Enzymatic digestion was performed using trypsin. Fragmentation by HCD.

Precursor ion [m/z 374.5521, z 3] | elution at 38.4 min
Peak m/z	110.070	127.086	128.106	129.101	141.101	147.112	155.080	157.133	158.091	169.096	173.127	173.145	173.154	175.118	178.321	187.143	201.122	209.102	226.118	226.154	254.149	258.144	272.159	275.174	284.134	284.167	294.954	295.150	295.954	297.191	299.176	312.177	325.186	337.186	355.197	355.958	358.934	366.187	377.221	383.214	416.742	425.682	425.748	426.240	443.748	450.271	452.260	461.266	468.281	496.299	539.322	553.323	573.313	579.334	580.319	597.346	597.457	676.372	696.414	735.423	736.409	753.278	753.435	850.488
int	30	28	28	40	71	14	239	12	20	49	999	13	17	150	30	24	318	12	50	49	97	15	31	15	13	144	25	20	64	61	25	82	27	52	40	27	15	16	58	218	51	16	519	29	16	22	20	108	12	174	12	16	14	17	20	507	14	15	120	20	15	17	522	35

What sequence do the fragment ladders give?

The neutral mass of the precursor (m/z 374.5521, 3+) is 1120.634 Da.

y series (read from the C-terminus; start 19.018, water plus a proton):
y1 175.118: +156.100 = R
y2 312.177: +137.059 = H
y3 383.214: +71.037 = A
y4 496.299: +113.085 = L/I
y5 597.346: +101.047 = T
y6 696.414: +99.068 = V
y7 753.435: +57.021 = G
y8 850.488: +97.053 = P
Subtracting the last y ion from MH+: 271.15 = an unread stretch

b ladder, starting at 1.007 for a proton, read from the N-terminus:
b2 201.122: +200.115 = possibly L/I + S, or T + V (order not shown)
b3 272.159: +71.037 = A

Reading, N- to C-terminus: <200.115>APGVTLAHR (unresolved stretches are given as masses). L stands for leucine or isoleucine, which have the same mass.

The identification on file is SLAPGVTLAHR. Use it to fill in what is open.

- SL: calculated 200.116, observed 200.115
Peptide mass: 1120.635 Da (calculated).

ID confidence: 0.99
Explained peaks: 110.070 imm. H; 127.086 PG-CO internal; 141.101 AP-CO internal; 155.080 PG internal; 158.091 y1-NH3; 169.096 AP internal; 173.127 a2; 175.118 y1; 201.122 b2; 209.102 AH internal; 226.118 APG internal; 254.149 b3-H2O; 258.144 GVT internal; 272.159 b3; 284.167 y8 3+; 295.150 y2-NH3; 299.176 y5 2+; 312.177 y2; 325.186 APGV internal; 355.197 PGVT internal; 366.187 y3-NH3; 377.221 y7 2+; 383.214 y3; 416.742 y8-H2O 2+; 425.748 y8 2+; 452.260 y9-H2O 2+; 461.266 y9 2+; 468.281 PGVTL internal; 496.299 y4; 579.334 y5-H2O; 580.319 y5-NH3; 597.346 y5; 696.414 y6; 735.423 y7-H2O; 736.409 y7-NH3; 753.435 y7; 850.488 y8